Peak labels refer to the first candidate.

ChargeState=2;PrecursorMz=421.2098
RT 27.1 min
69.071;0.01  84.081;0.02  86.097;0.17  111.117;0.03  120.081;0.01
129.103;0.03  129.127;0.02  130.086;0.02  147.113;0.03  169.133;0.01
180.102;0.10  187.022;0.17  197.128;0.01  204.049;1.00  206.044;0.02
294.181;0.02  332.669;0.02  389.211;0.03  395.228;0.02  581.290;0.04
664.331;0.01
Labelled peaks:
147.113  y1
294.181  y2
395.228  y3
581.290  y5
129.103  y1-H2O
130.086  y1-NH3
664.331  y6-CH4SO
197.128  b2-CH4SO
389.211  parent-CH4SO^2
84.081  imm K-NH3
86.097  imm L/I
120.081  imm F
Proposed sequence: IM(ox)GETFK (near certain, 99%)
PTMs: oxidation on M2 | Error: -0.1 ppm | Explained intensity: 23% | Backbone bonds with an ion: 4 of 6 | From protein: HECT domain E3 ubiquitin protein ligase 4 (Hectd4, E9Q2E4) | Residues: 1366-1372 | Species: Mus musculus | Precursor neutral mass: 840.405 Da | Order not fixed by the main ion series: I1-M2, G3-E4

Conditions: The sample was obtained from Mus musculus. The sample: strain: NRAS-mutated mouse melanoma cells; material: cultured melanoma cells; medium: HAM F-12 with 10% fetal bovine serum; extract: anti-ARAF immunoprecipitation, on-bead tryptic digest. Digestion enzyme: trypsin. How were the spectra acquired? On Q Exactive HF-X, using HCD.